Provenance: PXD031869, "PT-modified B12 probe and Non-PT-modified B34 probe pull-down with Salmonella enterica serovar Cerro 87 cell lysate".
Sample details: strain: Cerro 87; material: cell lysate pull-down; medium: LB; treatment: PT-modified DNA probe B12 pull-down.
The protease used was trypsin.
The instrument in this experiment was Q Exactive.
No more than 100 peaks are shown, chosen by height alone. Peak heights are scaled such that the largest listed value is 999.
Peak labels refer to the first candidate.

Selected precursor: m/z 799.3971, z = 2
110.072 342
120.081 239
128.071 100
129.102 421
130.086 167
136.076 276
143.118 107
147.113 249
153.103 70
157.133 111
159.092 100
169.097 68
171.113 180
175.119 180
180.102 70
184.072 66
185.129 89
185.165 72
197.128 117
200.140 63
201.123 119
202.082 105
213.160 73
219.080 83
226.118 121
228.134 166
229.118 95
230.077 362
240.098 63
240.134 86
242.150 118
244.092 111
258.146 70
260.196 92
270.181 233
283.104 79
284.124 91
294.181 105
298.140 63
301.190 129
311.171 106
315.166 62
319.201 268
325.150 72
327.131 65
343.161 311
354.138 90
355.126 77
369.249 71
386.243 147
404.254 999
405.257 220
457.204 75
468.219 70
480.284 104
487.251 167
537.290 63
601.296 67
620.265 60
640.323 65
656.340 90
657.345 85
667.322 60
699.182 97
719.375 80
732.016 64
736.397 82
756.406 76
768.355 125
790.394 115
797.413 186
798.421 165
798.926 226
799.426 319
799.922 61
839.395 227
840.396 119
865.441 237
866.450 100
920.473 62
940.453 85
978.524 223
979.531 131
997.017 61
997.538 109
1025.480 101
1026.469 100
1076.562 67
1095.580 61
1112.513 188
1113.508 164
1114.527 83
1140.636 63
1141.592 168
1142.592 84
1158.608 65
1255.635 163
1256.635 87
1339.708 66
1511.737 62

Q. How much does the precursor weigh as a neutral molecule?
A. 1596.780 Da, calculated as (m/z − 1.00728) × 2.

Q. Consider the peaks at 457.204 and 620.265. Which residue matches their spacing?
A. A difference of 163.061 is observed; it matches tyrosine (Y), residue mass 163.063.

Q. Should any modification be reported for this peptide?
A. Nope.

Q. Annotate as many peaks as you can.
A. 129.102 y1-H2O, 230.077 b2, 343.161 b3, 136.076 Y immonium, 147.113 y1, 865.441 y7, 978.524 y8, 1141.592 y9, 130.086 y1-NH3, 1255.635 y10, 979.531 y8 iso1, 790.394 precursor-H2O++, 202.082 a2, 480.284 y4, 866.450 y7 iso1, 260.196 y2, 1256.635 y10 iso1, 1142.592 y9 iso1, 736.397 y6, 719.375 y6-NH3, 457.204 b4, 325.150 b3-H2O, 315.166 a3, 620.265 b5

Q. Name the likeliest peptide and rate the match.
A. NDLNYLEQQGYLK - 99%

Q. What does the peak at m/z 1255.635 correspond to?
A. The m/z 1255.635 peak is y10, meaning the last 10 residues (NYLEQQGYLK), charge 1+.